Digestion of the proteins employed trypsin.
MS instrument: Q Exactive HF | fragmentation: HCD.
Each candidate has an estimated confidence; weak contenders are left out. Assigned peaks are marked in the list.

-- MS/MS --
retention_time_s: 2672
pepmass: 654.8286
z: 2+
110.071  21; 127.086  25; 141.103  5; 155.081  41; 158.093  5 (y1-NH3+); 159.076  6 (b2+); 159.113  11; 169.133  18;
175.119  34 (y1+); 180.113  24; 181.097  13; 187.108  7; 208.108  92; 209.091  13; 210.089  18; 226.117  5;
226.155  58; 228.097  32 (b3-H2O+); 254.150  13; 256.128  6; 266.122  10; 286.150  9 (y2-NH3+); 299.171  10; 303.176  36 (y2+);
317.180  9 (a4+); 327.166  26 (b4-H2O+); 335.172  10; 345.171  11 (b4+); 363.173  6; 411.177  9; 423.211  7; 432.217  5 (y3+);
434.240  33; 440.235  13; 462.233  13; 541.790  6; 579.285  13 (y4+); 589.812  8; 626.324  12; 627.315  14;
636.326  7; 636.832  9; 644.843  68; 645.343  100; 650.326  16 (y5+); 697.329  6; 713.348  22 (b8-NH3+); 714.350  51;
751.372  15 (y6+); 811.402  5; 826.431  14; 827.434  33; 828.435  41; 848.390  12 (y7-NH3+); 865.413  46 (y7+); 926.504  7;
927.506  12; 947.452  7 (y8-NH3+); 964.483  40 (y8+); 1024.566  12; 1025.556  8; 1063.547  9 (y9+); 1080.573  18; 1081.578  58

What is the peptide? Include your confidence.
ASSVVNTAFEQR
Match confidence: 0.99

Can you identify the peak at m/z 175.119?
You are looking at y1+ at m/z 175.119, which corresponds to the last residue (R), charge 1+.

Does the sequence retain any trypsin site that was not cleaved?
Zero.

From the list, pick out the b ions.
b2 and b4.

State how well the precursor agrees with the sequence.
The theoretical value, m/z 654.8308, yields a relative error of -3.3 ppm.